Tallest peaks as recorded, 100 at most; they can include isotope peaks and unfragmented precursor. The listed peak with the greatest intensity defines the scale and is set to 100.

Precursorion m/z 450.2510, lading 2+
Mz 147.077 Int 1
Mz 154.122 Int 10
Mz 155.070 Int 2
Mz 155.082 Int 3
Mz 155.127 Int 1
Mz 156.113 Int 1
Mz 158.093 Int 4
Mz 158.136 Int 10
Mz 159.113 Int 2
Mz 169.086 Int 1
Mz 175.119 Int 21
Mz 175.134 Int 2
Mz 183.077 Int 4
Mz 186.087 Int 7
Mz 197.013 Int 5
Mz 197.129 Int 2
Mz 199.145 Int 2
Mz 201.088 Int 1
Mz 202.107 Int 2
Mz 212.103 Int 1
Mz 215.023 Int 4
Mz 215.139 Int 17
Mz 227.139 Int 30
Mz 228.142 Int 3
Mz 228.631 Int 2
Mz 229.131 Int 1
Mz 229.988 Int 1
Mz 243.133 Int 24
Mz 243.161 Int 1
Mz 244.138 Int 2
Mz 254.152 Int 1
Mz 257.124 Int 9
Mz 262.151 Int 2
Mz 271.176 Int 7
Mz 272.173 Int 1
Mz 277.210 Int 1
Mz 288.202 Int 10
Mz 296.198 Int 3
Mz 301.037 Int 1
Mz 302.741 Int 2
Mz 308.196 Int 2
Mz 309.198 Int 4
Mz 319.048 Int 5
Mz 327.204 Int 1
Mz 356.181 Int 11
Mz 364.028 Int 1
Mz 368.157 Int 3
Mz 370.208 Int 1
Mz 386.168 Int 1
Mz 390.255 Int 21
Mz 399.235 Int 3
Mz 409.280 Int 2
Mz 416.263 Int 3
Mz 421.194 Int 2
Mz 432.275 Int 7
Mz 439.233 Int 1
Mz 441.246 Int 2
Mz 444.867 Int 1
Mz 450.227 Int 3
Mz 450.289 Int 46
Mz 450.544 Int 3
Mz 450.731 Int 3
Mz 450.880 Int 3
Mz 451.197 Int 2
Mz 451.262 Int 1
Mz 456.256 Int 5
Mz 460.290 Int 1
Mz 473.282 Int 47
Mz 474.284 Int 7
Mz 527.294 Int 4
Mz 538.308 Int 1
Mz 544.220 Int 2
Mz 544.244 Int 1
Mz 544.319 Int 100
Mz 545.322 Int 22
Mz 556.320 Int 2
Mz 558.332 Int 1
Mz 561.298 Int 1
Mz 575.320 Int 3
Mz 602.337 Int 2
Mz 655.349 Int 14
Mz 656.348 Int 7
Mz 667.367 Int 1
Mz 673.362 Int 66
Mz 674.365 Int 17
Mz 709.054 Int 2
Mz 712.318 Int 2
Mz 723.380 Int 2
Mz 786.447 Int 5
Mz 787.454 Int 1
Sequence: (+42.01)-ALEAGQLR (firm, 99%)
Monoisotopic mass: 898.4872 Da
Matched intensity: 70%
Backbone bonds with an ion: 7 of 7
Precursor neutral mass: 898.487 Da
Order not fixed by the main ion series: none
Fragment ions: y1-NH3 at 158.093, y1 at 175.119, internal-EA-H2O at 183.077, internal-GQ at 186.087, a2 at 199.145, internal-EA at 201.088, internal-LE-CO at 215.139, b2 at 227.139, b2 isotope at 228.142, y4-NH3^2 at 228.631, internal-LE at 243.133, internal-LE isotope at 244.138, internal-AGQ at 257.124, y2-NH3 at 271.176, y2 at 288.202, b3 at 356.181, internal-AGQL at 370.208, internal-EAGQ at 386.168, y3-NH3 at 399.235, y3 at 416.263, precursor-H2O^2 at 441.246, y4-NH3 at 456.256, y4 at 473.282, y4 isotope at 474.284, y5-NH3 at 527.294, y5 at 544.319, y5 isotope at 545.322, y6-H2O at 655.349, y6-H2O isotope at 656.348, y6 at 673.362, y6 isotope at 674.365, y7 at 786.447, y7 isotope at 787.454

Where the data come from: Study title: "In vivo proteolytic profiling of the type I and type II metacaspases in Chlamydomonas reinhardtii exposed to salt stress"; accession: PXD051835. organism=Chlamydomonas reinhardtii. Recorded for this sample: material: cells; extract: N-terminal peptides enriched by strong cation exchange; mix: wild type (light label) and metacaspase mutant (heavy label). The protease used was trypsin. Fragmentation: HCD; instrument: Q Exactive HF.